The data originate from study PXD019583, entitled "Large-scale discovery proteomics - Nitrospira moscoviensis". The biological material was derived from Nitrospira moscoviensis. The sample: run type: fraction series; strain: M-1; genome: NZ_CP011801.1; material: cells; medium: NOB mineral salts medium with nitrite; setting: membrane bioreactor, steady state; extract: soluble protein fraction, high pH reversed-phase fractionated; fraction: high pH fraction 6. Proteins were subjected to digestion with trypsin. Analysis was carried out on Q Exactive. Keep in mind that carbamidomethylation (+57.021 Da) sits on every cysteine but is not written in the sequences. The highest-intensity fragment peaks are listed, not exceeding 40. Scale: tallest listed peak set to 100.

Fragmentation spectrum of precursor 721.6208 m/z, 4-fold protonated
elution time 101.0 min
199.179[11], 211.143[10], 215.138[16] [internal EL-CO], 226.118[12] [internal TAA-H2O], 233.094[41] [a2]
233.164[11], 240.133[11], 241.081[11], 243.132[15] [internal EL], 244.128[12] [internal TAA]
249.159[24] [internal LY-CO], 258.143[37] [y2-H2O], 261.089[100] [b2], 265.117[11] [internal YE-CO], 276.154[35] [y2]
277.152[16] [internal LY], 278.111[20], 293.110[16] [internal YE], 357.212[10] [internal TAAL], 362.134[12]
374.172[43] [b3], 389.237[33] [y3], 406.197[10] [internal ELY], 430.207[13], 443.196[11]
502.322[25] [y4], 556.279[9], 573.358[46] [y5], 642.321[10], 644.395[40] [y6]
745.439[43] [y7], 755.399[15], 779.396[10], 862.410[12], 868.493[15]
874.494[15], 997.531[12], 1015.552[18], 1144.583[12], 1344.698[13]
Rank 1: MELYESLFIIRPSVSDEETAALIEK
Est. probability: 0.90
Modified residues: none; Error: -2.9 ppm; Share of listed intensity explained: 70%; Cleavages seen: 8 of 24; Protein match: Small ribosomal subunit protein bS6 (rpsF, A0A0K2G8Z5); Position in protein: 1-25; Taxon: Nitrospira moscoviensis; Neutral mass: 2882.454 Da; Residues the ladder does not order: M1-E2, Y4-E18, E24-K25